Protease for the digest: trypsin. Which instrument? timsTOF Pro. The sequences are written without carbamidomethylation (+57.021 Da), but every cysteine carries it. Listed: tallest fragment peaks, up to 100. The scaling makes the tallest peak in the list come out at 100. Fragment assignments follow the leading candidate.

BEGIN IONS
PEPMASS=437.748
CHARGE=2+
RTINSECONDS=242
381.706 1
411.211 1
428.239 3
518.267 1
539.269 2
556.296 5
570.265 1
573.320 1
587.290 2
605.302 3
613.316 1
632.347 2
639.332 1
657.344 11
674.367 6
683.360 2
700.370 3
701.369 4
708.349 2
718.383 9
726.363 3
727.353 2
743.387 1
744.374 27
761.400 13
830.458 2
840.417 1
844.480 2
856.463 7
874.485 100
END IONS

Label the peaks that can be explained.
428.239 (y3-NH3), 556.296 (y4-NH3), 573.320 (y4), 657.344 (y5-NH3), 674.367 (y5), 683.360 (b6-NH3), 700.370 (b6), 743.387 (y6-H2O), 744.374 (y6-NH3), 761.400 (y6), 874.485 (parent)

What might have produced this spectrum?
1. ISTQNRR, 0.99

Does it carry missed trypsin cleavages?
The peptide has 1, after R6.

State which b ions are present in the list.
b6.